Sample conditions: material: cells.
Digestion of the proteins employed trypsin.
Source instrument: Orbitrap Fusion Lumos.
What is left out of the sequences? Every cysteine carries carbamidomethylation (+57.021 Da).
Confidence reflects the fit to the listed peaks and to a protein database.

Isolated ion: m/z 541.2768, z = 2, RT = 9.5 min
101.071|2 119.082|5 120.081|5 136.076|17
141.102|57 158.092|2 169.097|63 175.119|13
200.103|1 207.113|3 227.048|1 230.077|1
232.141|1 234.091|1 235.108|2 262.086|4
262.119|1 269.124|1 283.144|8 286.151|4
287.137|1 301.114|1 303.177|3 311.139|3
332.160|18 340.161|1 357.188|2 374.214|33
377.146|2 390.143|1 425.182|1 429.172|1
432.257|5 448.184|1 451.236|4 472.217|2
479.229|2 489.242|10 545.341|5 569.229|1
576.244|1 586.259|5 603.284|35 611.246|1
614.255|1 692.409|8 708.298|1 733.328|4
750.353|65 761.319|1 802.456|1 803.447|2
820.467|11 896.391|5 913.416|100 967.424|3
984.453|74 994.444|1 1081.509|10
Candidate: TCQFLSIGR [0.90]
Modifications: only the fixed ones | Elemental formula: C46H76N14O14S | Calculated mass: 1080.5386 Da | Mass error: +0.4 ppm | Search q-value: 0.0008 | Neutral mass: 1080.539 Da
Identified fragments: y1+ at 175.12, y7+ at 820.47, y6+ at 692.41, y5+ at 545.34, imm F at 120.08, y4+ at 432.26, b2+ at 262.09, y7-NH3+ at 803.45, imm Q at 101.07, y1-NH3+ at 158.09, a2+ at 234.09, b3+ at 390.14, y2+ at 232.14, y7-H2O+ at 802.46